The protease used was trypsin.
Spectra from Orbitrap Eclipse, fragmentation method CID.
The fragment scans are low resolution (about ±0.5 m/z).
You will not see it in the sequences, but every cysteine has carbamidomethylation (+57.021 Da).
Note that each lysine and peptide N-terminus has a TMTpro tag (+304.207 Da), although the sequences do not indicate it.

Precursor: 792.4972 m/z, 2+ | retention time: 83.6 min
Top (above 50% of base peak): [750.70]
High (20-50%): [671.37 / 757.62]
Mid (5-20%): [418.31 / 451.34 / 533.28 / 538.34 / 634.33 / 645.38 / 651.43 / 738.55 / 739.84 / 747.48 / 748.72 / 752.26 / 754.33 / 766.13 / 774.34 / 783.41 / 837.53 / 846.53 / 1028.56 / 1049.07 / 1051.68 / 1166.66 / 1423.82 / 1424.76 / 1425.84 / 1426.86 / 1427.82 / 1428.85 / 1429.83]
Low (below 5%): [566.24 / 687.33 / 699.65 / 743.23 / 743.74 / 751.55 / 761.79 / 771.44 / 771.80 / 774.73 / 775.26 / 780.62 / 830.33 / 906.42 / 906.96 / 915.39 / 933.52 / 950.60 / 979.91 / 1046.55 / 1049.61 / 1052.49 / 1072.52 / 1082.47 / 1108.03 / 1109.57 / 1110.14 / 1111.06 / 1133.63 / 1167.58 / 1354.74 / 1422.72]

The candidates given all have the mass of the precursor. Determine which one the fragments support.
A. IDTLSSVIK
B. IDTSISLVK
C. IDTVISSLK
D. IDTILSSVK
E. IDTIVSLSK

E
Matches (b and y ions) = 11 for A, 9 for B, 12 for C, 10 for D and 16 for E.

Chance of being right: 99%
Matched peaks:
- 451.34: y1
- 538.34: y2
- 651.43: y3
- 738.55: y4
- 837.53: y5
- 950.60: y6
- 1051.68: y7
- 1166.66: y8
- 418.31: b1
- 533.28: b2
- 747.48: b4
- 846.53: b5
- 933.52: b6
- 1046.55: b7
- 1133.63: b8
- 1028.56: b7-H2O
- 1052.49: y7 isotope
- 1167.58: y8 isotope